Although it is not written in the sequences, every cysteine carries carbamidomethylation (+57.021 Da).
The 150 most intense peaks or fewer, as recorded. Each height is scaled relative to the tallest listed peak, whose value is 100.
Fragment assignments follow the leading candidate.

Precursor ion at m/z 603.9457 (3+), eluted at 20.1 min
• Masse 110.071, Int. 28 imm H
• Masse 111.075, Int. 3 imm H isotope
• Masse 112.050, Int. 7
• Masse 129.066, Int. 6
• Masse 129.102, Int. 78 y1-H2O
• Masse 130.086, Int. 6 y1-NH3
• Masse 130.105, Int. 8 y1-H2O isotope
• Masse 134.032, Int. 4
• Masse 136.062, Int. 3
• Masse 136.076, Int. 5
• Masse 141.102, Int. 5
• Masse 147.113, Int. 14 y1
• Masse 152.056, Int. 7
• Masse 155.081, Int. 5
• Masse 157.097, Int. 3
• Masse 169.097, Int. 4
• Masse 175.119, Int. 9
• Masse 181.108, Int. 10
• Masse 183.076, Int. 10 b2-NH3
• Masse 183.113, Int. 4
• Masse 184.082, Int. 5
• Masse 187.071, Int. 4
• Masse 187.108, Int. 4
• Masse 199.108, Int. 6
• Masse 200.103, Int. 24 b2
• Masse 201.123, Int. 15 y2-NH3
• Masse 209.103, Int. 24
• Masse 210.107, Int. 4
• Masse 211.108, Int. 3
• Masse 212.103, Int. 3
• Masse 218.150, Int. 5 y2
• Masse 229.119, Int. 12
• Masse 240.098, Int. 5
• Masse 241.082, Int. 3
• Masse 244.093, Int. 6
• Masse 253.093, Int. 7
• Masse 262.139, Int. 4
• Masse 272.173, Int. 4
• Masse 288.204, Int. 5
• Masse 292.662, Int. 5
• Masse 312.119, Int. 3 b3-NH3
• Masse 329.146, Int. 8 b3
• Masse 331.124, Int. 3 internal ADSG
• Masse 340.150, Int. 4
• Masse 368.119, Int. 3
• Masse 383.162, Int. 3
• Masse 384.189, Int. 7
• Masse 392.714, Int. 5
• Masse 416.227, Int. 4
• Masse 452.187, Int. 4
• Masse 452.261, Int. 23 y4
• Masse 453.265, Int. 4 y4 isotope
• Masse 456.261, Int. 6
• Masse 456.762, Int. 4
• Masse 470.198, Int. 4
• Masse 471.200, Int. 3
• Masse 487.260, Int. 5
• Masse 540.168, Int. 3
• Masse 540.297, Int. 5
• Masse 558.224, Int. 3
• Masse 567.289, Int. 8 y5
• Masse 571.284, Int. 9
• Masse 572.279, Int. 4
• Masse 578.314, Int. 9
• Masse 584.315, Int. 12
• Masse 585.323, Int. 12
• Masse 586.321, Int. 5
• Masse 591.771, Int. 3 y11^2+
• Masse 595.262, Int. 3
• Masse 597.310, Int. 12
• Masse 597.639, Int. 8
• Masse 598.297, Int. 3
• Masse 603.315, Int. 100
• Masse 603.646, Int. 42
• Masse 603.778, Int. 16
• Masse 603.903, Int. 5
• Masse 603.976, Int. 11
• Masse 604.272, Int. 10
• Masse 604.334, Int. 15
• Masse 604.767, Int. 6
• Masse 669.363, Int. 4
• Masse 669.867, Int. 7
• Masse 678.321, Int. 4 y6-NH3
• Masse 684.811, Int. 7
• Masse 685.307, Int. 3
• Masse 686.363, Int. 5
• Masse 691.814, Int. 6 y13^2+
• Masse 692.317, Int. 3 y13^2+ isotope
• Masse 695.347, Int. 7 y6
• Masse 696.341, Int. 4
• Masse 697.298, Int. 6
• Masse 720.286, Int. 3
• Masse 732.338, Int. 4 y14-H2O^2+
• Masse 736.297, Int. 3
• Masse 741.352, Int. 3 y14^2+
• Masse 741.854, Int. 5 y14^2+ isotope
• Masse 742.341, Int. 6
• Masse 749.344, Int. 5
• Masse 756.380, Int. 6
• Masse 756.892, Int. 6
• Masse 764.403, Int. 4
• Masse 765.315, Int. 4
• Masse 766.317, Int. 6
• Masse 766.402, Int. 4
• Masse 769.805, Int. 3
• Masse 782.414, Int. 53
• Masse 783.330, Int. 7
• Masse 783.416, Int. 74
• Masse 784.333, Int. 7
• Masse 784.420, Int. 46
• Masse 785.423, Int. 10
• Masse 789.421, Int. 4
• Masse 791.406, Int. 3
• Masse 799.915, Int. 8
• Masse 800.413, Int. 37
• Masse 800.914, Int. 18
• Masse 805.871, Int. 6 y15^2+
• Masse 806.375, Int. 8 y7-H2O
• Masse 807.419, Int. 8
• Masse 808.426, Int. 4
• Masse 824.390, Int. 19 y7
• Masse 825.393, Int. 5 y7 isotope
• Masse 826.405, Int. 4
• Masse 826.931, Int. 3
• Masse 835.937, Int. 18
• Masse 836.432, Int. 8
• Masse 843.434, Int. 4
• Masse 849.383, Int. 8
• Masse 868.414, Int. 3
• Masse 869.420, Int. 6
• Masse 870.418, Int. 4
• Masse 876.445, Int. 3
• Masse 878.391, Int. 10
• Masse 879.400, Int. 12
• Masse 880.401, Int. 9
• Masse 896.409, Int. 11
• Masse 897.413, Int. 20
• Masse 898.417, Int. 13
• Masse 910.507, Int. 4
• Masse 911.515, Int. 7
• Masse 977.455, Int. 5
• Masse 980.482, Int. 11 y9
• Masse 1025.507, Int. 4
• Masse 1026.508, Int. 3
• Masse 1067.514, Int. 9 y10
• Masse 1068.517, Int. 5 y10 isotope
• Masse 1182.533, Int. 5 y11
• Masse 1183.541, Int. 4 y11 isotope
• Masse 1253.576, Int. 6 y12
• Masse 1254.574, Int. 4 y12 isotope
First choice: AQEVEADSGVEQDPHAK
Match confidence: high
Modified residues: none
Chemical formula: C74H116N22O31
Intensity explained: 25%
Bond coverage: 13 of 16
Source protein: Thioredoxin domain-containing protein 5 (Txndc5, Q91W90)
Protein positions: 33-49
Protein's organism: Mus musculus
Probably mixed in: HASSSPESLKPTPAPGSR/3 at m/z 602.64, with 175.119 -> y1; 209.103 -> b2; 416.227 -> y4; 470.198 -> b5; 487.260 -> y5; 584.315 -> y6; 782.414 -> y8; 783.330 -> b8; 896.409 -> b9; 910.507 -> y9

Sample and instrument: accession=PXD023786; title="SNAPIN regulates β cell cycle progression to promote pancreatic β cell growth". This one is from Mus musculus. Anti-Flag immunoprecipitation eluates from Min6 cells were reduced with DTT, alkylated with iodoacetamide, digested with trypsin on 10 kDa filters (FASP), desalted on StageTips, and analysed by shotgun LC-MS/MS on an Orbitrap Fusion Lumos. enzyme=trypsin. How were the spectra acquired? On Orbitrap Fusion Lumos, using HCD.